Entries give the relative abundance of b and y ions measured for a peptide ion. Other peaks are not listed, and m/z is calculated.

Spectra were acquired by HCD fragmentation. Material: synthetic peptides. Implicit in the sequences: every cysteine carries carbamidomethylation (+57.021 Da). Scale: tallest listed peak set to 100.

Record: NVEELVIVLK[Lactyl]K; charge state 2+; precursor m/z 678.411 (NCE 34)
147.1128 29 y1+
214.1186 100 b2+
343.1612 47 b3+
347.2289 86 y2+
460.3130 75 y3+
472.2038 41 b4+
559.3813 65 y4+
585.2878 15 b5+
672.4655 91 y5+
771.5339 71 y6+
884.6179 50 y7+
896.5088 26 b8+
1013.6605 42 y8+
1142.7031 95 y9+

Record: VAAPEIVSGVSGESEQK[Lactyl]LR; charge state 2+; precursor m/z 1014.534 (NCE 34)
171.1128 28 b2+
175.1190 47 y1+
242.1499 19 b3+
288.2030 9 y2+
468.2453 6 b5+
581.3293 10 b6+
616.3777 12 y4+
832.4523 19 y6+
961.4949 6 y7+
1018.5164 24 y8+
1105.5483 68 y9+
1204.6168 15 y10+
1261.6383 52 y11+
1348.6703 100 y12+
1447.7388 51 y13+
1560.8228 8 y14+

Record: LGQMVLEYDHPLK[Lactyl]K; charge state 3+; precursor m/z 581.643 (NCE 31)
147.1128 100 y1+
171.1128 56 b2+
279.1865 9 y4++
299.1714 90 b3+
347.2289 60 y2+
347.7159 2 y5++
430.2119 16 b4+
460.3130 12 y3+
486.7611 64 y7++
529.2803 65 b5+
551.2824 73 y8++
557.3657 94 y4+
607.8244 84 y9++
657.3586 98 y10++
694.4246 31 y5+
722.8788 57 y11++
771.4069 6 b7+
786.9081 5 y12++
798.9081 3 b13++
809.4516 28 y6+
815.4189 37 y13++
934.4703 1 b8+
972.5149 46 y7+
1049.4972 37 b9+
1101.5575 59 y8+
1214.6416 64 y9+
1283.6089 3 b11+
1313.7100 12 y10+
1444.7505 4 y11+

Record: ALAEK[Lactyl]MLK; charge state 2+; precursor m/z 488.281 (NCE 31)
147.1128 23 y1+
185.1284 53 b2+
256.1656 6 b3+
260.1969 10 y2+
293.1658 2 b5++
360.7017 1 y5++
385.2082 4 b4+
391.2374 13 y3+
396.2202 3 y6++
452.7622 3 y7++
585.3243 1 b5+
591.3535 25 y4+
720.3961 15 y5+
791.4332 100 y6+
829.4488 1 b7+
904.5172 4 y7+

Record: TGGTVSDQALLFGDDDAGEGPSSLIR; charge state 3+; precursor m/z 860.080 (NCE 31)
159.0764 10 b2+
175.1190 44 y1+
216.0979 3 b3+
288.2030 16 y2+
317.1456 9 b4+
336.7056 10 y6++
365.2163 7 y7++
401.2871 10 y3+
416.2140 3 b5+
429.7376 1 y8++
488.3191 11 y4+
493.7669 3 y10++
503.2460 1 b6+
575.3511 21 y5+
672.4039 33 y6+
729.4254 100 y7+
746.3315 4 b8+
768.3522 4 y15++
817.3687 16 b9+
824.8943 3 y16++
858.4680 22 y8+
915.4894 74 y9+
930.4527 11 b10+
986.5266 22 y10+
1038.4977 1 y20++
1043.5367 10 b11+
1101.5535 5 y11+
1190.6052 2 b12+
1210.5824 1 y24++
1216.5804 5 y12+
1247.6266 1 b13+
1331.6074 4 y13+
1362.6536 2 b14+
1388.6288 11 y14+
1535.6973 7 y15+
1648.7812 1 y16+

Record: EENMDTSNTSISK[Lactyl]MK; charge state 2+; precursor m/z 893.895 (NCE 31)
147.1128 42 y1+
259.0925 33 b2+
278.1533 23 y2+
373.1354 52 b3+
478.2694 28 y3+
504.1759 6 b4+
565.3014 100 y4+
619.2028 4 b5+
642.3110 2 y11++
678.3855 23 y5+
720.2505 7 b6+
765.4175 64 y6+
866.4652 37 y7+
921.3254 1 b8+
980.5081 46 y8+
1022.3731 1 b9+
1067.5402 37 y9+
1168.5878 80 y10+
1283.6147 64 y11+
1414.6553 12 y12+
1528.6981 3 y13+

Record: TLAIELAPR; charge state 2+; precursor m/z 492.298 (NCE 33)
175.1190 6 y1+
215.1390 44 b2+
272.1717 8 y2+
286.1761 22 b3+
343.2088 10 y3+
349.7134 1 y6++
399.2602 1 b4+
456.2929 25 y4+
528.3028 1 b5+
585.3355 45 y5+
698.4196 33 y6+
769.4567 100 y7+
882.5407 2 y8+

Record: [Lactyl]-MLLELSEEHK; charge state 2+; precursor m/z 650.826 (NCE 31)
147.1128 9 y1+
204.0689 31 b1+
284.1717 32 y2+
317.1530 100 b2+
371.6901 2 y6++
413.2143 11 y3+
430.2370 26 b3+
436.2114 2 y7++
492.7535 9 y8++
542.2569 8 y4+
549.2955 3 y9++
559.2796 10 b4+
629.2889 32 y5+
672.3636 2 b5+
742.3730 41 y6+
759.3957 1 b6+
871.4156 59 y7+
984.4996 36 y8+
1097.5837 6 y9+

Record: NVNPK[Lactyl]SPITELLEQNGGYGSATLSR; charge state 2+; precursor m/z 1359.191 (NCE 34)
175.1190 93 y1+
214.1186 100 b2+
262.1510 54 y2+
328.1616 44 b3+
547.3198 38 y5+
691.3734 55 y7+
712.3624 28 b6+
968.4796 61 y10+
1082.5225 59 y11+
1210.5811 56 y12+
1339.6237 46 y13+
1452.7078 35 y14+

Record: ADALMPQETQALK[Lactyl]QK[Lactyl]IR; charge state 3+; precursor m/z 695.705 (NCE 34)
175.1190 72 y1+
187.0713 33 b2+
258.1085 100 b3+
288.2030 98 y2+
371.1925 31 b4+
488.3191 27 y3+
502.2330 9 b5+
616.3777 66 y4+
792.4412 35 y12++
816.4938 87 y5+
857.9614 5 y13++
929.5778 56 y6+
1000.6149 58 y7+
1128.6736 25 y8+
1156.5303 4 b11+
1229.7212 34 y9+
1358.7638 42 y10+
1486.8224 9 y11+

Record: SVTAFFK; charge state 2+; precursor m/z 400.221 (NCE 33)
147.1128 53 y1+
187.1077 35 b2+
288.1554 3 b3+
294.1812 100 y2+
441.2496 53 y3+
512.2867 24 y4+
613.3344 81 y5+

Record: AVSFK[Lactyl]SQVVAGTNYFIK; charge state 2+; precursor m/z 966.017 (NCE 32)
147.1128 25 y1+
171.1128 41 b2+
258.1448 21 b3+
260.1969 15 y2+
405.2133 2 b4+
407.2653 28 y3+
457.2425 1 y8++
460.2478 16 b8++
545.3006 4 b10++
570.3286 24 y4+
573.8113 9 b11++
684.3715 9 y5+
692.3614 8 b6+
785.4192 14 y6+
820.4199 8 b7+
842.4407 25 y7+
913.4778 100 y8+
919.4883 20 b8+
1012.5462 70 y9+
1018.5568 4 b9+
1089.5939 6 b10+
1111.6146 38 y10+
1146.6154 47 b11+
1239.6732 8 y11+
1326.7052 79 y12+
1526.8213 9 y13+